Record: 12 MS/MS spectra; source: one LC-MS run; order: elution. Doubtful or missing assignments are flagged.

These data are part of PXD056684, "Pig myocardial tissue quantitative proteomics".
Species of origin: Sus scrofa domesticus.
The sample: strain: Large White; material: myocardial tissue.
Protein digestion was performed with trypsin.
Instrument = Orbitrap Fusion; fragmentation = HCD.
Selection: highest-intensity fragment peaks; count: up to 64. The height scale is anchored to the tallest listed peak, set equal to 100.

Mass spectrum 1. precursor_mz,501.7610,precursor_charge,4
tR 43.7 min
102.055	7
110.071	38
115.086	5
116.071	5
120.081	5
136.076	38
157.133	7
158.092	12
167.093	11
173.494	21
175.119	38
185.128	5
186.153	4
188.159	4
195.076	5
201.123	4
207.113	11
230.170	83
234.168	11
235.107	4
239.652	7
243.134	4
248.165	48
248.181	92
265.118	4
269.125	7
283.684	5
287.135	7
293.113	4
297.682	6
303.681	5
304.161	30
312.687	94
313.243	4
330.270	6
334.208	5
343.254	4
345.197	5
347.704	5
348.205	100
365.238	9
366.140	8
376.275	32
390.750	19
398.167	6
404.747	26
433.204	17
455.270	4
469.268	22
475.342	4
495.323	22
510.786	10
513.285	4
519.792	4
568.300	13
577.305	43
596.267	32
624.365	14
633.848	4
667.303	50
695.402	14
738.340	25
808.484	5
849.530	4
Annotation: y1 175.119, y2 304.161, y3 433.204, y4 596.267, y5 667.303, y6 738.340, b2 495.323, b2++ 248.165, b3 624.365, b3++ 312.687, b4 695.402, b4++ 348.205, b5 808.484, b5++ 404.747, b6++ 469.268, b7++ 519.792, b8++ 577.305, b9++ 633.848, y1-NH3 158.092, y2-NH3 287.135, b2-NH3++ 239.652, b3-H2O++ 303.681, b7-H2O++ 510.786, b8-H2O++ 568.300, a1 330.270, internal AI-CO 157.133, internal AI 185.128, internal AY-CO 207.113, internal AY 235.107, internal IE 243.134, internal YE-CO 265.118, internal YE 293.113, Imm-E 102.055, Imm-H 110.071, Imm-Y 136.076, intact tag 230.170
Interpretation: K[+229.1629]HEAIETDIAAYEER (55%); [+229.1629]-KHEAIETDIAAYEER (40%)
The site of the modification is ambiguous.
Neutral mass: 2003.015 Da

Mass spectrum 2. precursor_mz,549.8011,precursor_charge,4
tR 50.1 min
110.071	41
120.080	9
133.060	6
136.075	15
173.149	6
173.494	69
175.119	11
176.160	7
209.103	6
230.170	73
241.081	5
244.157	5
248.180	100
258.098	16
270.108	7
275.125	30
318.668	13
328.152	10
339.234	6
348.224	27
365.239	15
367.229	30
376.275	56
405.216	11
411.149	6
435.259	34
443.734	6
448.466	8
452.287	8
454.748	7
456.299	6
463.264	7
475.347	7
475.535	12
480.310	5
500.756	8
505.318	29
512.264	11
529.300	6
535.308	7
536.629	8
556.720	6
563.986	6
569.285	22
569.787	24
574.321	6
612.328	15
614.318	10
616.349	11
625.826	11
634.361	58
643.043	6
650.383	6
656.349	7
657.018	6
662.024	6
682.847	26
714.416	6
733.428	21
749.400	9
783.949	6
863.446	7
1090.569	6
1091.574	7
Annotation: y1 376.275, y2 505.318, y3 634.361, y4 733.428, b1 367.229, b5++ 405.216, b6++ 454.748, b7++ 512.264, b8++ 569.285, b9++ 625.826, b10++ 682.847, y2-H2O++ 244.157, y3-H2O 616.349, a1 339.234, Imm-H 110.071, Imm-Y 136.075, intact tag 230.170, b8++ isotope 569.787
Interpretation: [+229.1629]-HHAAYVN[+0.9840]NLNVVEEK[+229.1629] (90%); [+229.1629]-HHAAYVNN[+0.9840]LNVVEEK[+229.1629] (10%)
The site of the modification is ambiguous.
Molecular formula: C92[13C]8H156N24[15N]2O29
Theoretical neutral mass: 2195.1741 Da
Intensity explained: 44%
Neutral mass: 2195.175 Da

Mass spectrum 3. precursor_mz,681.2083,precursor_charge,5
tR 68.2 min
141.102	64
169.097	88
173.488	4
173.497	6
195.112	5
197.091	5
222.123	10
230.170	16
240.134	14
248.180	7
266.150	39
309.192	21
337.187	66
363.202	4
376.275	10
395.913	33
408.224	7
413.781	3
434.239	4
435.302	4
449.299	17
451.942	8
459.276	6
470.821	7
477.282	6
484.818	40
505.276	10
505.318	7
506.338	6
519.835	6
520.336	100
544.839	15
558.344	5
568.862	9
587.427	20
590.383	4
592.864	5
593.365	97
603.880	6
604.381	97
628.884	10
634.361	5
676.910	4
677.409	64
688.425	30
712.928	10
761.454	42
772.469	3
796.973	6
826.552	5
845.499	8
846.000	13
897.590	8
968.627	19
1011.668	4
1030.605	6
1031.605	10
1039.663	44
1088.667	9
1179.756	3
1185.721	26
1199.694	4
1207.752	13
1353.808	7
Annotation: y1 376.275, y2 505.318, y3 634.361, y5 1088.667, y5++ 544.839, y6 1185.721, y6++ 593.365, y6+++ 395.913, y7++ 628.884, y8 1353.808, y8++ 677.409, y8+++ 451.942, y9++ 712.928, y10++ 761.454, y11++ 796.973, y12++ 845.499, b1 587.427, b4 826.552, b4++ 413.781, b5 897.590, b5++ 449.299, b6 968.627, b6++ 484.818, b7 1039.663, b7++ 520.336, b8++ 568.862, b9 1207.752, b9++ 604.381, b11++ 688.425, b13++ 772.469, a7 1011.668, a9 1179.756, internal PA-CO 141.102, internal PA 169.097, internal PP 195.112, internal PAA 240.134, internal PAP 266.150, internal APAP 337.187, internal PAPP 363.202, internal PAPAP 434.239, internal PAPAPA 505.276, intact tag 230.170, y12++ isotope 846.000
Interpretation: [+229.1629]-K[+229.1629]PAAAAAPAPAPAPAPAPAPAPPK[+229.1629]EEK[+229.1629] as its M+1 isotope (99%)
Molecular formula: C146[13C]16H262N34[15N]4O40
Theoretical neutral mass: 3400.0054 Da
Intensity explained: 89%
Neutral mass: 3401.005 Da (M+1 peak)

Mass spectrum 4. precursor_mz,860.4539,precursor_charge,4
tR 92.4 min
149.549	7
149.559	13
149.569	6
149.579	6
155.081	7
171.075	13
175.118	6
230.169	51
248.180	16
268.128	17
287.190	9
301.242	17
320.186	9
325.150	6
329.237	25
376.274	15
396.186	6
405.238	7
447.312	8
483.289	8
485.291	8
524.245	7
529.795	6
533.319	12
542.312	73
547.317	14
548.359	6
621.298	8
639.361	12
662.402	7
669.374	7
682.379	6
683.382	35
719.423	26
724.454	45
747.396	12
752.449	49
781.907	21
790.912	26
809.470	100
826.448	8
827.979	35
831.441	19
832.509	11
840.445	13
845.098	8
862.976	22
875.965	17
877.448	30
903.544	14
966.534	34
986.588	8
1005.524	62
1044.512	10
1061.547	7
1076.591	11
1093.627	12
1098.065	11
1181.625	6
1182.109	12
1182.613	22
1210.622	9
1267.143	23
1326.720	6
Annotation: y1 175.118, y7 683.382, y10 966.534, y13 1181.625, y16++ 862.976, y19++ 1005.524, y21++ 1098.065, y23++ 1182.109, y24++ 1210.622, y25++ 1267.143, y25+++ 845.098, y26+++ 877.448, b1 287.190, b3 485.291, b4 542.312, b5 639.361, b6 752.449, b7 809.470, b10 1076.591, a6 724.454, internal GP 155.081, internal P[+15.9949]G 171.075, internal GPP[+15.9949] 268.128, internal GPP[+15.9949]G 325.150, internal P[+15.9949]GPAG 396.186, internal P[+15.9949]GPAGQ 524.245, intact tag 230.169, y23++ isotope 1182.613
Interpretation: [+229.1629]-GPTGPIGPP[+15.9949]GPAGQP[+15.9949]GDK[+229.1629]GESGAP[+15.9949]GLP[+15.9949]GIAGPR (65%); something unlisted (35%)
Neutral mass: 3437.786 Da

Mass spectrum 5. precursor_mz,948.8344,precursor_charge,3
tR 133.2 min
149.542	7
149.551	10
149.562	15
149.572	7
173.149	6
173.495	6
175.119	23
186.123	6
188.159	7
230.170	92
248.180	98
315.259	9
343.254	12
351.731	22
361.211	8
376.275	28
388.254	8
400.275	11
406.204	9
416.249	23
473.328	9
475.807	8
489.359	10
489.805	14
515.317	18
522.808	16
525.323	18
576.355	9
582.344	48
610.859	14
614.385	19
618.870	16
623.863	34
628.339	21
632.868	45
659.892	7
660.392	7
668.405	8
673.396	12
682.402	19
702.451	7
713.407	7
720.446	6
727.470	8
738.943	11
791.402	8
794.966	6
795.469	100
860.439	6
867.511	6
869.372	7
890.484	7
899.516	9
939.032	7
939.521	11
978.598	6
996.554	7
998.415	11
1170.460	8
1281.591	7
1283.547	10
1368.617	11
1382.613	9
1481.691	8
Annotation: y1 175.119, y6 628.339, y7 791.402, y12 1281.591, y13 1368.617, y14 1481.691, b2 702.451, b2++ 351.731, b4 978.598, b4++ 489.805, b5++ 525.323, b6++ 582.344, b7++ 632.868, b8++ 682.402, b9++ 738.943, b7-H2O++ 623.863, b8-H2O++ 673.396, intact tag 230.170
Interpretation: [+229.1629]-K[+229.1629]DLYANTVLSGGSTM[+57.0215]YPGIADR (70%); something unlisted (30%)
Neutral mass: 2843.481 Da

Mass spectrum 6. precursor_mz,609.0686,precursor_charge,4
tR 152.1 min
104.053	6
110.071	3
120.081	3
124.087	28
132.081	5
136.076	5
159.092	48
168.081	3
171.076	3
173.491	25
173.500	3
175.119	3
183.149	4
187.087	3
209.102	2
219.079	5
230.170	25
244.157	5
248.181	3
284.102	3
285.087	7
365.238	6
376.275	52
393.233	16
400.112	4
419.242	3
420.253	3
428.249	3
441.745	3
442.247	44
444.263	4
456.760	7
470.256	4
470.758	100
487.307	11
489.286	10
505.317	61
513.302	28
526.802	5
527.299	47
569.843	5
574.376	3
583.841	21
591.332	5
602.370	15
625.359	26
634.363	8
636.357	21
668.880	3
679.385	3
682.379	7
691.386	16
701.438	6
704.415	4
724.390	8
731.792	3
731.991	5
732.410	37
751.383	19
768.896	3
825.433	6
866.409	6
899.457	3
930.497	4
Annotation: no ion series assigned
Interpretation: no peptide assigned
Neutral mass: 2432.245 Da

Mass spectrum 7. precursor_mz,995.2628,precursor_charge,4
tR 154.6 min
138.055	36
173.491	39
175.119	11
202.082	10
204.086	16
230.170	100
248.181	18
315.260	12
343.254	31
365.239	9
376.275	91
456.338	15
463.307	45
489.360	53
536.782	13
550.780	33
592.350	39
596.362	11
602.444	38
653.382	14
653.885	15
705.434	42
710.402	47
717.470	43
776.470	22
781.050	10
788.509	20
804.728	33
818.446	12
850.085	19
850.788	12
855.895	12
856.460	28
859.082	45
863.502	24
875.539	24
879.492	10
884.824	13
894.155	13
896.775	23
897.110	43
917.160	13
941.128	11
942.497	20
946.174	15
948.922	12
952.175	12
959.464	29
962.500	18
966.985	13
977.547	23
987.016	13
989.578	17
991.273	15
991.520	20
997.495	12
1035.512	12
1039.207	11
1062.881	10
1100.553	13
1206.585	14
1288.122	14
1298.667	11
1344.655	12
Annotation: y1 376.275, y2 489.360, y3 602.444, y4 717.470, y5 788.509, y6 875.539, y7 989.578, b7 1100.553, b7++ 550.780, b13++ 855.895, b15++ 948.922, b17+++ 781.050, b18++ 1206.585, b18+++ 804.728, b19++ 1288.122, b19+++ 859.082, b20++ 1344.655, b20+++ 896.775, b22+++ 959.464, intact tag 230.170, b20+++ isotope 897.110
Interpretation: [+229.1629]-QREEQAEPD[-18.0106]GTEEADK[+229.1629]SAYLMGLNSADLLK[+229.1629] (30%); [+229.1629]-QREEQAEPDGTE[-18.0106]EADK[+229.1629]SAYLMGLNSADLLK[+229.1629] (25%); [+229.1629]-QREEQAEPDGTEE[-18.0106]ADK[+229.1629]SAYLMGLNSADLLK[+229.1629] (25%); [+229.1629]-QREEQAEPDGT[-18.0106]EEADK[+229.1629]SAYLMGLNSADLLK[+229.1629] (5%); something unlisted (15%)
The site of the modification is ambiguous.
Neutral mass: 3977.022 Da

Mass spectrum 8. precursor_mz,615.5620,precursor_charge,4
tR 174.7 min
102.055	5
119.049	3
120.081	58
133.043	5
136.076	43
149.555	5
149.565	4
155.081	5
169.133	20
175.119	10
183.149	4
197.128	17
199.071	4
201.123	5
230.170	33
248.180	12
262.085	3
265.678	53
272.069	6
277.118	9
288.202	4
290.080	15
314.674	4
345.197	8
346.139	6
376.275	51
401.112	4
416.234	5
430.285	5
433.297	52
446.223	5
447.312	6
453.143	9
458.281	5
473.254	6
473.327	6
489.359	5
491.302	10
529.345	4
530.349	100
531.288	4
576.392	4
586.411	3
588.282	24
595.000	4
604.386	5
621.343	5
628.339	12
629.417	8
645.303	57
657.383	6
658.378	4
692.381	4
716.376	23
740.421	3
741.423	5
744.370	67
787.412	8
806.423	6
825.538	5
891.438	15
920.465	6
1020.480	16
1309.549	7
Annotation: y1 175.119, y5 531.288, y6 628.339, y6++ 314.674, b1 345.197, b2 458.281, b3 621.343, b4 692.381, b5 806.423, b6 920.465, a2 430.285, Imm-Y 136.076, intact tag 230.170
Interpretation: [+229.1629]-DLYANNVLSGGTTMYPGIADR as its M+2 isotope (80%); something unlisted (20%)
Neutral mass: 2458.219 Da (M+2 peak)

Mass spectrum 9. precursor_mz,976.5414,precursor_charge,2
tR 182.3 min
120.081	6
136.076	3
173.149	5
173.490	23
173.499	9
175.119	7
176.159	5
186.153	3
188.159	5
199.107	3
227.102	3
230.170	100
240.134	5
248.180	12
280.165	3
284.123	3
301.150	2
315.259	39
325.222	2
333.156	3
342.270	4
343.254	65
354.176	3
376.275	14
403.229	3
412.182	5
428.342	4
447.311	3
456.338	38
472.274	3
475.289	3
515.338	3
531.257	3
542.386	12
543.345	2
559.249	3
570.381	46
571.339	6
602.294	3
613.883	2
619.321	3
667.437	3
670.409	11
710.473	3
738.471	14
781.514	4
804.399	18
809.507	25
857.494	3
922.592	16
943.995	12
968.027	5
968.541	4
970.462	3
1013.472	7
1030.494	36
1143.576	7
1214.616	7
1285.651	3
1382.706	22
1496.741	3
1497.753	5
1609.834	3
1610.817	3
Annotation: y1 175.119, y5 619.321, y7 804.399, y9 1030.494, y10 1143.576, y11 1214.616, y12 1285.651, y13 1382.706, y14 1496.741, y15 1609.834, b1 343.254, b2 456.338, b3 570.381, b4 667.437, b5 738.471, b6 809.507, b7 922.592, y5-NH3 602.294, y9-NH3 1013.472, a1 315.259, a2 428.342, a3 542.386, a5 710.473, a6 781.514, precursor-NH3++ 968.027, internal PE-CO 199.107, internal PE 227.102, internal PAA 240.134, internal PEG 284.123, internal GQF 333.156, internal NPAA 354.176, internal PEGQ 412.182, internal PEGQF 559.249, Imm-F 120.081, intact tag 230.170
Interpretation: [+229.1629]-ILNPAAIPEGQFID[-18.0106]SR (70%); [+229.1629]-ILNPAAIPEGQFIDS[-18.0106]R (20%); something unlisted (10%)
The site of the modification is ambiguous.
Neutral mass: 1951.068 Da

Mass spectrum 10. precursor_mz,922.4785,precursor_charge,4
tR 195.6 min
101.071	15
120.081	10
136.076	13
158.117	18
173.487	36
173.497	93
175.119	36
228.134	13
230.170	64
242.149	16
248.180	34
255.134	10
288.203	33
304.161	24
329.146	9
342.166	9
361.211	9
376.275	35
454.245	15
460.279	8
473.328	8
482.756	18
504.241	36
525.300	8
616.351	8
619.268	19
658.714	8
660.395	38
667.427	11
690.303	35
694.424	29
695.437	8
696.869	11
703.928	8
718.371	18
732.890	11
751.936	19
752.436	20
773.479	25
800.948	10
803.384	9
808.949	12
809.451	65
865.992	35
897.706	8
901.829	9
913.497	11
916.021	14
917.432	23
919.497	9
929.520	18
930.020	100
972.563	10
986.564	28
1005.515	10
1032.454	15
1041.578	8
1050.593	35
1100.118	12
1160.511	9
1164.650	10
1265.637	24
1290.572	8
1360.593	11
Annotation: y1 175.119, y2 304.161, y4 504.241, y5 619.268, y6 690.303, y7 803.384, y8 917.432, y9 1032.454, y10 1160.511, y12 1360.593, b1 361.211, b2 460.279, b4 660.395, b5 773.479, b8++ 694.424, b9++ 751.936, b10++ 809.451, b11++ 865.992, b12++ 930.020, b13++ 986.564, b14++ 1050.593, b15++ 1100.118, b14-H2O++ 1041.578, internal QV 228.134, internal LQ 242.149, internal QAE 329.146, Imm-Q 101.071, intact tag 230.170, b9++ isotope 752.436
Interpretation: [+229.1629]-MVSLLQEK[+229.1629]N[+0.9840]DLQLQVQAEQDNLADAEER (95%)
Molecular formula: C150[13C]8H262N40[15N]2O56S
Theoretical neutral mass: 3685.8875 Da
Intensity explained: 57%
Neutral mass: 3685.885 Da

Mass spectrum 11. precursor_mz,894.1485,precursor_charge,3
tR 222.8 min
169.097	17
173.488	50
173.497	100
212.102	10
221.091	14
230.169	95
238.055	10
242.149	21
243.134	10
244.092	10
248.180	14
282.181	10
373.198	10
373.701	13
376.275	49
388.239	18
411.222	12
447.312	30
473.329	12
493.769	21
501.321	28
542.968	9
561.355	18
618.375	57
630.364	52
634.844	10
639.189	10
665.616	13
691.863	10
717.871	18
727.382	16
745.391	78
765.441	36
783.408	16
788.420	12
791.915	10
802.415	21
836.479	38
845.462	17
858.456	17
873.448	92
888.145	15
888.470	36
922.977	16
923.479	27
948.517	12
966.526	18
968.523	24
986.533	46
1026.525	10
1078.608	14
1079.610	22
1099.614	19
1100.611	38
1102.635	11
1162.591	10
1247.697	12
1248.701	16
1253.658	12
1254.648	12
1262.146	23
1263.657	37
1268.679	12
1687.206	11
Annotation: y1 376.275, y2 447.312, y3 561.355, y4 618.375, y5 765.441, y6 836.479, y10 1268.679, y10++ 634.844, y11++ 691.863, y12++ 727.382, y16++ 968.523, b2 388.239, b3 501.321, b4 630.364, b5 745.391, b6 873.448, b7 986.533, b8 1099.614, a3 473.329, precursor-H2O+++ 888.145, precursor-NH3+++ 888.470, internal PA 169.097, internal NP 212.102, internal QI 242.149, internal LE 243.134, internal DQ 244.092, internal PAL 282.181, intact tag 230.169
Interpretation: [+229.1629]-GTLEDQIIQANPALEAFGNAK[+229.1629] + a sodium ion in place of a proton (+21.982 Da) (site open) (90%)
Neutral mass: 2679.424 Da

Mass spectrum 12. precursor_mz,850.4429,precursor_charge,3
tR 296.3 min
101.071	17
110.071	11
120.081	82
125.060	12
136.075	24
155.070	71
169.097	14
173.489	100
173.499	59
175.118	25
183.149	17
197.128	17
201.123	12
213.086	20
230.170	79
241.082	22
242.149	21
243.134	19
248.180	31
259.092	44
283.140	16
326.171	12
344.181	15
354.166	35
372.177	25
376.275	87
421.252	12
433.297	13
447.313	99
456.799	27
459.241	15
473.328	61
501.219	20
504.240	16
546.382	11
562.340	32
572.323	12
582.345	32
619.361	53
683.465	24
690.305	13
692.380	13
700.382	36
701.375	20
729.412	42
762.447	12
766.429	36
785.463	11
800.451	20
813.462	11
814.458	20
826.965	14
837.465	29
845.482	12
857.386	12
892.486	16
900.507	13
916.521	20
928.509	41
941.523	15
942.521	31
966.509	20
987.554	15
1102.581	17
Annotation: y1 175.118, y7 845.482, y8 916.521, y9 987.554, y10 1102.581, b4 582.345, b5 729.412, b6 800.451, b7 928.509, a7 900.507, Imm-Q 101.071, Imm-F 120.081, intact tag 230.170
Interpretation: [+229.1629]-E[-18.0106]VAAFAQFGSDLDAATQQLLSR (35%); something unlisted (65%)
Neutral mass: 2548.307 Da